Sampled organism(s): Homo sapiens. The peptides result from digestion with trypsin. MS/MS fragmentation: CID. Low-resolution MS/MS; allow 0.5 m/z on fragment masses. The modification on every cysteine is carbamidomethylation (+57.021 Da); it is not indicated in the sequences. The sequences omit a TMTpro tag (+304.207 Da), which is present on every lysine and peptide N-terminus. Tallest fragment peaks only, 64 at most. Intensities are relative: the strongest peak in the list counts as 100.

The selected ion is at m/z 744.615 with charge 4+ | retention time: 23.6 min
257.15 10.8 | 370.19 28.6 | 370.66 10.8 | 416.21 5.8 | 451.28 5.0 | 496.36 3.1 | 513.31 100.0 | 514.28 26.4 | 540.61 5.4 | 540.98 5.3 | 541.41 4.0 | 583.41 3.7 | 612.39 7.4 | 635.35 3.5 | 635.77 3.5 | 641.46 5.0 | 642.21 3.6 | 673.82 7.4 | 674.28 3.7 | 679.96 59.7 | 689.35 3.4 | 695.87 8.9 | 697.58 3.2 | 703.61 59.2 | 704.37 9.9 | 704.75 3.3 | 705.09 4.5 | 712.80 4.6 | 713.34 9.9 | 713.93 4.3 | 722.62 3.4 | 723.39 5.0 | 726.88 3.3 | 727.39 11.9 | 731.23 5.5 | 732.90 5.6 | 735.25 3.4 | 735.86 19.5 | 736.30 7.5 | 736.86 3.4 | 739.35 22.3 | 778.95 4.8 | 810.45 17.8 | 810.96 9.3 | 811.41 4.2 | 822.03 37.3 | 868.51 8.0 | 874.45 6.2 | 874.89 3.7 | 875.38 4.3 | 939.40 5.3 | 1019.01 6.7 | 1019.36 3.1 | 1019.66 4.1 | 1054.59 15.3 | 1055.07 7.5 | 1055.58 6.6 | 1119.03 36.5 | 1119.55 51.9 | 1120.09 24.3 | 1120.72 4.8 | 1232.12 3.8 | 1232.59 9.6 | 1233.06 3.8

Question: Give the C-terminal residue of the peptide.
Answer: The residue is arginine (R).

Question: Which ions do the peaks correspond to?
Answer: 416.21: y4; 513.31: y5; 257.15: y5^2+; 739.35: y7; 370.19: y7^2+; 868.51: y8; 939.40: y9; 736.30: y15^2+; 810.45: b12^2+; 1019.01: b17^2+; 679.96: b17^3+; 703.61: b18^3+; 1119.03: b19^2+; 1232.59: b21^2+; 822.03: b21^3+; 496.36: y5-17; 727.39: y15-18^2+; 1054.59: y10 or b18^2+; 514.28: y5 isotope

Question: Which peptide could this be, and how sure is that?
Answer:
  RREEGPPPPSPDGASSDAEPEPPSGR	almost certain, 99%

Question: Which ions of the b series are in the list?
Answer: b12, b17, b18, b19 and b21.

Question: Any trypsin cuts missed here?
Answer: n = 2; after R1 and R2.

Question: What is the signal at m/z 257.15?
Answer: m/z 257.15 = y5^2+; the last 5 residues (PPSGR), charge 2+.

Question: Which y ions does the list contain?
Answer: y4, y5, y7, y8, y9 and y15.